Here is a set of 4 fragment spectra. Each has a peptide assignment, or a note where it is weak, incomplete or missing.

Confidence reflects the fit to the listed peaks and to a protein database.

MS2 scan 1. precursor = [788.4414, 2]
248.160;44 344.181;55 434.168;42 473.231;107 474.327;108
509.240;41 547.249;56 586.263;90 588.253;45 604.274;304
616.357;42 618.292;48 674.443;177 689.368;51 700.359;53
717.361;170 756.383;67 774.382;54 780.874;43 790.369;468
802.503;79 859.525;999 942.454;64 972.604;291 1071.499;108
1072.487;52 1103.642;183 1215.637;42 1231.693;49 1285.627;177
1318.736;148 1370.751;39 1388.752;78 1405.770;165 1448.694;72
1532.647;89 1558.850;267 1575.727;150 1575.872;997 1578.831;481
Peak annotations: 248.160 is y(2) +TK, 474.327 is y(4) +LI, 674.443 is y(5) +K(lac), 802.503 is y(6) +Q, 859.525 is y(7) +G, 972.604 is y(8) +I, 1103.642 is y(9) +M, 1231.693 is y(10) +Q, 616.357 is y(10)^2, 1318.736 is y(11) +S, 1405.770 is y(12) +S, 473.231 is b(5), 604.274 is b(6) +M, 717.361 is b(7) +I, 774.382 is b(8) +G, 1215.637 is b(11) +QK(lac)L, 1388.752 is y(12)-NH3, 586.263 is b(6)-H2O, 689.368 is a(7), 1575.872 is parent, 434.168 is int(SSQM)
Peptide matches:
* AVSSQMIGQK(lac)LITK (more likely than not)
Observed mass: 1574.868 Da

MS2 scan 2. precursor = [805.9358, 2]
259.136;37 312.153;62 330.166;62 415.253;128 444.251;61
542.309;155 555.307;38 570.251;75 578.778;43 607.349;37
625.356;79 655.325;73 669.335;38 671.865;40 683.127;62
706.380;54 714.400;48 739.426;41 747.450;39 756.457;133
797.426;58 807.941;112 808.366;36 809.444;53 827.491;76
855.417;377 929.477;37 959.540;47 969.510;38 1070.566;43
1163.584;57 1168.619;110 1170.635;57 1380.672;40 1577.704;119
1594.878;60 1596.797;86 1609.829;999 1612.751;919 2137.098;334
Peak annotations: 570.251 is y(5), 855.417 is y(7) +AK(hib), 1168.619 is y(10) +VTL, 330.166 is b(3) +LSE, 542.309 is b(5) +IV, 756.457 is b(7) +TL, 827.491 is b(8) +A, 739.426 is b(13)^2, 312.153 is b(3)-H2O, 625.356 is b(6)-H2O, 797.426 is parent-NH3^2
Peptide matches:
* LSEIVTLAK(hib)EAHVD (highly likely)
Theoretical neutral mass: 1609.8563 Da
Precursor error: +0.5 ppm
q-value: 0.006
Protein match: Succinate--CoA ligase [ADP-forming] subunit beta, mitochondrial (Sucla2, Q9Z2I9)
Observed mass: 1609.857 Da
Order not fixed by the main ion series: L1-E3, T6-L7, E10-V13

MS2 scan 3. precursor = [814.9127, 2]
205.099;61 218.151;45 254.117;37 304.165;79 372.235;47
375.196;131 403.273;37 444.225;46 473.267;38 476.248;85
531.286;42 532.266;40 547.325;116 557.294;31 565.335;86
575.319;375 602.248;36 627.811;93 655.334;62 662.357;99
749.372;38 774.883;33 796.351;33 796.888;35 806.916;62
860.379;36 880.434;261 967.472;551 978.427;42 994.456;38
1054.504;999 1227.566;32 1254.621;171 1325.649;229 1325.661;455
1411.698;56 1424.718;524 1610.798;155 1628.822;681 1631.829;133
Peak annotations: 218.151 is y(2) +AK, 565.335 is y(5) +YAI, 880.434 is y(8) +DEA, 967.472 is y(9) +S, 1054.504 is y(10) +S, 1254.621 is y(11) +K(lac), 627.811 is y(11)^2, 1325.661 is y(12) +A, 1424.718 is y(13) +V, 205.099 is b(2) +GF, 304.165 is b(3) +V, 375.196 is b(4) +A, 575.319 is b(5) +K(lac), 662.357 is b(6) +S, 749.372 is b(7) +S, 1227.566 is b(11), 1411.698 is b(13) +AI, 547.325 is a(5), 1628.822 is parent
Peptide matches:
* GFVAK(lac)SSDEAYAIAK (more likely than not)
Observed mass: 1627.811 Da

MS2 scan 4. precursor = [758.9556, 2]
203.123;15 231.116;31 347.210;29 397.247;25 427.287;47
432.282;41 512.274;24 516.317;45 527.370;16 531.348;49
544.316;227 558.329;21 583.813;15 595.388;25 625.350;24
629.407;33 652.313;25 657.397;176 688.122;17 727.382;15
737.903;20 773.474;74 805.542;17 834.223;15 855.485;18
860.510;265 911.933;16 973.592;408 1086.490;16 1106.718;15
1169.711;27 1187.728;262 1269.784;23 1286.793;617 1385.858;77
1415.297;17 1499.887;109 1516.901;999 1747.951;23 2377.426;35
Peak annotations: 432.282 is y(4), 531.348 is y(5) +V, 773.474 is y(7) +EI, 860.510 is y(8) +S, 973.592 is y(9) +L, 1187.728 is y(10) +K(hib), 1286.793 is y(11) +V, 1385.858 is y(12) +V, 231.116 is b(2) +MV, 544.316 is b(4) +VK(hib), 657.397 is b(5) +L, 1169.711 is y(10)-H2O, 203.123 is a(2), 629.407 is a(5), 1516.901 is parent
Peptide matches:
* MVVK(hib)LSEIVTLAK (highly likely)
Theoretical neutral mass: 1515.8946 Da
Precursor error: +1.3 ppm
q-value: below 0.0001
Protein match: Succinate--CoA ligase [ADP-forming] subunit beta, mitochondrial (Sucla2, Q9Z2I9)
Observed mass: 1515.897 Da
Order not fixed by the main ion series: E7-I8, T10-K13

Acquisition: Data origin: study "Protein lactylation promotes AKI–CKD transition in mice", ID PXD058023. The sample derives from Mus musculus. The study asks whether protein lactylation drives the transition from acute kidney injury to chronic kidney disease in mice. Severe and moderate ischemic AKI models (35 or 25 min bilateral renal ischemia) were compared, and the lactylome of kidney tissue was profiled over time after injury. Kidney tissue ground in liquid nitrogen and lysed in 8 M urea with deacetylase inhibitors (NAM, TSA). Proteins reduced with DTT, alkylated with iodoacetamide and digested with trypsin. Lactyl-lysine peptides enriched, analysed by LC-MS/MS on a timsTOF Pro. Digestion of the proteins employed trypsin. Measured on timsTOF Pro. Peaks come from MaxQuant's processed lists, in which most multiply charged fragments are given as 1+.